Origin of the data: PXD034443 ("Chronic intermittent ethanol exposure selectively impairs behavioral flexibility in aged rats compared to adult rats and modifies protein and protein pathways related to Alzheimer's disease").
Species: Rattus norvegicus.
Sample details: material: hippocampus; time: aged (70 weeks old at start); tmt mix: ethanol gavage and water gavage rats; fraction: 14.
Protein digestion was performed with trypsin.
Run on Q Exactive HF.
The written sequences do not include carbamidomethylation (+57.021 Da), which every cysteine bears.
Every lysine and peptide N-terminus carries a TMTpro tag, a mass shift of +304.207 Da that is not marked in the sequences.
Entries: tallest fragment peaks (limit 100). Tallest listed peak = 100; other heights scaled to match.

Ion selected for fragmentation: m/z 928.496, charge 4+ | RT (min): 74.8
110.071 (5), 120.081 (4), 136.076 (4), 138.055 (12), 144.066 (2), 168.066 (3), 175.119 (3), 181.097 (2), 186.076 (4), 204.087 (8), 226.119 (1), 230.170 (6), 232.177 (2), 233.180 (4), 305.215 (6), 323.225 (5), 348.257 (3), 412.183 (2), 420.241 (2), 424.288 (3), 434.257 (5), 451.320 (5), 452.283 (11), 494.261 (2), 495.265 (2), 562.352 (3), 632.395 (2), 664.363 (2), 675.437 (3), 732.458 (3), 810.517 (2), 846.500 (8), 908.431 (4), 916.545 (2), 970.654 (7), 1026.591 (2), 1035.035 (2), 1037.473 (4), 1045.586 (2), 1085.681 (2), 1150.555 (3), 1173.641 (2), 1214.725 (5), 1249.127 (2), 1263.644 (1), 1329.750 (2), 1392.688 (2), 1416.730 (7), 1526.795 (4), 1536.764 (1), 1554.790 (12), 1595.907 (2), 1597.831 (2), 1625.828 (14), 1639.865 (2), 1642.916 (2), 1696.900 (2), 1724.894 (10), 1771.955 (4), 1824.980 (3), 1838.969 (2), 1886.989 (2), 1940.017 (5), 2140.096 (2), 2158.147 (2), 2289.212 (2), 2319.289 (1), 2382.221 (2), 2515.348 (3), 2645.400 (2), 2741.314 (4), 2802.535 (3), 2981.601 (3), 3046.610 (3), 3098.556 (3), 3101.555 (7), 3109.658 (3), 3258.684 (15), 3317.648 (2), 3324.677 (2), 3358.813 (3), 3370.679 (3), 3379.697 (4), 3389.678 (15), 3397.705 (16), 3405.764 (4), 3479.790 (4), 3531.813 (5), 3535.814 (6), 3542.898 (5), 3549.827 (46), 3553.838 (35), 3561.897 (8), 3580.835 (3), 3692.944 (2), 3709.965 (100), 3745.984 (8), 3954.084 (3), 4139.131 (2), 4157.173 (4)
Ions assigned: 451.320: y1; 970.654: y3; 1085.681: y4; 1214.725: y5; 1329.750: y6; 1642.916: y9; 1771.955: y10; 1886.989: y11; 2319.289: y12; 452.283: b1; 664.363: b3; 908.431: b5; 1037.473: b6; 1150.555: b7; 1263.644: b8; 1392.688: b9; 1824.980: b10; 1940.017: b11; 1035.035: b12 2+; 2140.096: b13; 2382.221: b15; 1249.127: b16 2+; 2741.314: b18; 424.288: a1; 120.081: imm. F; 305.215: tag ion
Top hit: FPDEDEILEKDEALEDEDSKK
Match confidence: probable, 90%
Mods: only the fixed ones | Chemical formula: C138[13C]28H264N28[15N]8O57 | Matched intensity: 15% | Source protein: Eukaryotic translation initiation factor 2 subunit 2 (Eif2s2, A6KI11) | Taxon: Rattus norvegicus | Measured neutral mass: 3709.955 Da | Order not shown by the fragments: P2-D3, E4-D5, L14-E15, S19-K20